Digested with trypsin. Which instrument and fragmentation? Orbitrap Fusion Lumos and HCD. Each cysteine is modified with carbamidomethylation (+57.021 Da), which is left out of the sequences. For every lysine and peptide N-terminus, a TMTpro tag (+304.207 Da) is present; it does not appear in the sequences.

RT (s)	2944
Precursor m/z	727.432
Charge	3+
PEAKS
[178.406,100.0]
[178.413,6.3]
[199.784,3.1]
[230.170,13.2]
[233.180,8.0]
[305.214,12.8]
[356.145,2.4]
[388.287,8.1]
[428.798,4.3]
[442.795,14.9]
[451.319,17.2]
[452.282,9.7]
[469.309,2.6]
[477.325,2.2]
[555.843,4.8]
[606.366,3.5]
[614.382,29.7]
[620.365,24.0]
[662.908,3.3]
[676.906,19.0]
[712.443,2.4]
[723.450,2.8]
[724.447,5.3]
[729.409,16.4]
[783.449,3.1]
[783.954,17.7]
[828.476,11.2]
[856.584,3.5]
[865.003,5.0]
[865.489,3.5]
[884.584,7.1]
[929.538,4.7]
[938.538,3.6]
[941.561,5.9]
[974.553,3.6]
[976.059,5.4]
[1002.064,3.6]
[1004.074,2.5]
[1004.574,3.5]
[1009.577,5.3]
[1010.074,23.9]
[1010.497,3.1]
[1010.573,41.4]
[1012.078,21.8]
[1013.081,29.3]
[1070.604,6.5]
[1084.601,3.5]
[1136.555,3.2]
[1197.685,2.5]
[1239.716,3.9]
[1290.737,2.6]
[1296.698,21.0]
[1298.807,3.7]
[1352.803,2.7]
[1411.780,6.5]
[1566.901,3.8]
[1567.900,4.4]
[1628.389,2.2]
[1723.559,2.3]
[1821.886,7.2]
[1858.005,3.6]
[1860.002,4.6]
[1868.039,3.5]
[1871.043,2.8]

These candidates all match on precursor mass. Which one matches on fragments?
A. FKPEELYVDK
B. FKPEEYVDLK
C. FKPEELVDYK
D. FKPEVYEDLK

It's C: FKPEELVDYK.

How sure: 0.99
Ions assigned: 451.32 y1, 614.38 y2, 729.41 y3, 828.48 y4, 941.56 y5, 1070.60 y6, 1296.70 y8, 865.00 y9²⁺, 452.28 b1, 884.58 b2, 442.80 b2²⁺, 555.84 b4²⁺, 1239.72 b5, 620.37 b5²⁺, 1352.80 b6, 676.91 b6²⁺, 1566.90 b8, 783.95 b8²⁺, 865.49 b9²⁺, 856.58 a2, 356.15 internal-PEE, 305.21 intact tag, 1567.90 b8 isotope